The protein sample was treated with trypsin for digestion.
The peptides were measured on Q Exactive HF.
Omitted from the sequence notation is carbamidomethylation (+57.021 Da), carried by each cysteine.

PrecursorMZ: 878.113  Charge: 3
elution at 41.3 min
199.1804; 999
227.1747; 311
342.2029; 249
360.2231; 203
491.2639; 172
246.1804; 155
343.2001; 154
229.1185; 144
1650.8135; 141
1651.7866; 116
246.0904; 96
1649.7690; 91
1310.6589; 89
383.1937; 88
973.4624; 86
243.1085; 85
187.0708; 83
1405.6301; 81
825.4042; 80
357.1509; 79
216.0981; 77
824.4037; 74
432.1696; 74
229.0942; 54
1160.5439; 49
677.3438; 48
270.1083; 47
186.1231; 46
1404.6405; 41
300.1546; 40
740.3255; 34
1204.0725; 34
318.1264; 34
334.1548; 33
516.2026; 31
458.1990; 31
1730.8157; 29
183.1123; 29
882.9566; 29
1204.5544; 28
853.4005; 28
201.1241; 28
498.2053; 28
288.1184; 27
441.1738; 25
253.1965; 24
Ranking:
- ILDATNNQLPQDRESLFWMNVK (0.90)
Modifications: none; Formula: C116H182N32O36S; Measured neutral mass: 2631.317 Da
Peak identities: 199.18 (a2), 227.17 (b2), 342.20 (b3), 360.22 (y3), 491.26 (y4), 246.18 (y2), 343.20 (y3-NH3), 229.12 (internal LD), 246.09 (internal MN), 243.11 (internal NQ), 187.07 (internal DA), 825.40 (y13^2), 357.15 (internal NNQ), 216.10 (internal TN), 824.40 (y6), 432.17 (internal WMN), 229.09 (internal NN), 677.34 (y5), 270.11 (internal DAT-H2O), 300.15 (internal LDA), 318.13 (internal WM), 334.15 (internal FW), 458.20 (internal TNNQ), 183.11 (internal SL-H2O), 853.40 (b8-NH3), 201.12 (internal SL), 288.12 (internal DAT)